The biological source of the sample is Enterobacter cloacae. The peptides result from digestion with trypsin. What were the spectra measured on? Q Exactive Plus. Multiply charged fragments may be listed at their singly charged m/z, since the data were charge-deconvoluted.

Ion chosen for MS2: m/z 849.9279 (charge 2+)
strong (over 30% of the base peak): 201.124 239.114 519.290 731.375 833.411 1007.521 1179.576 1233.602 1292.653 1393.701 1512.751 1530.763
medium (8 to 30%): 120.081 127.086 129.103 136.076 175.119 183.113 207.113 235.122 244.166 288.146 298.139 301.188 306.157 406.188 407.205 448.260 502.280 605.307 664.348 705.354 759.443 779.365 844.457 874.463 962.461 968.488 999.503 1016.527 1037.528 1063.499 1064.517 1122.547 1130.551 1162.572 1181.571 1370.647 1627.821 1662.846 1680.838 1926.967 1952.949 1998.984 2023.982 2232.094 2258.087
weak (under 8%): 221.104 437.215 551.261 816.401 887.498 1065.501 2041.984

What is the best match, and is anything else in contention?
APHTLGDYLPDAFGPK
Estimated confidence: very high, 99%
Could also be: none close

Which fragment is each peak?
244.166 y2; 301.188 y3; 448.260 y4; 519.290 y5; 731.375 y7; 844.457 y8; 1007.521 y9; 1122.547 y10; 1179.576 y11; 1292.653 y12; 1393.701 y13; 1530.763 y14; 1627.821 y15; 306.157 b3; 407.205 b4; 968.488 b9; 129.103 y1-H2O; 1512.751 y14-H2O; 288.146 b3-H2O; 502.280 b5-H2O; 1233.602 b12-H2O; 221.104 int. HT-H2O; 235.122 int. PH; 239.114 int. HT; 120.081 imm. F; 136.076 imm. Y

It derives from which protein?
Cytidine deaminase (cdd, A0AA42QXZ8), residues 153 to 168.